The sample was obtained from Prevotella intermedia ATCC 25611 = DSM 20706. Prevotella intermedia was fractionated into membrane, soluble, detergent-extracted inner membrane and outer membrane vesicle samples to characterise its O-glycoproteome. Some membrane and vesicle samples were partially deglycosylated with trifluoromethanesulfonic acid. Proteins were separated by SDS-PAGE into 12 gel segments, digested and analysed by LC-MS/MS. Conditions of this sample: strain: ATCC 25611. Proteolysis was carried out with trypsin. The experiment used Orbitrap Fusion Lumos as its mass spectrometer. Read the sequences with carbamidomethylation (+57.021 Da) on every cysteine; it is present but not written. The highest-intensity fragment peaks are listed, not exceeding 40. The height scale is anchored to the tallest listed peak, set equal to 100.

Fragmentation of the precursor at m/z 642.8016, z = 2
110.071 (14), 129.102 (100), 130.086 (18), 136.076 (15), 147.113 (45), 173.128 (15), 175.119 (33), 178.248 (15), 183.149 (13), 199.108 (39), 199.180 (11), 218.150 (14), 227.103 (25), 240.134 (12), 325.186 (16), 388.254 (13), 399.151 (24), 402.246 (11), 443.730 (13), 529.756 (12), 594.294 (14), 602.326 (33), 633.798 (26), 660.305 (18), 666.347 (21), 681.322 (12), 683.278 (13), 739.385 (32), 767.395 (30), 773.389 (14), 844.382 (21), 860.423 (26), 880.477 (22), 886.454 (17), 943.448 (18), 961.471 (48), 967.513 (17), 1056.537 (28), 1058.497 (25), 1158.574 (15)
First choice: (+26)-EAGDFHAENIR
How sure: highly likely, 85%
Error: -0.6 ppm
Matched intensity: 35%
Bonds covered: 6 of 10
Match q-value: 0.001
Peak assignments: 110.071 Imm-H; 175.119 y1; 199.108 a2; 227.103 b2; 399.151 b4; 402.246 y3; 443.730 y7++; 529.756 y9++; 602.326 y5; 633.798 precursor-H2O++; 683.278 b6; 739.385 y6; 886.454 y7; 1058.497 y9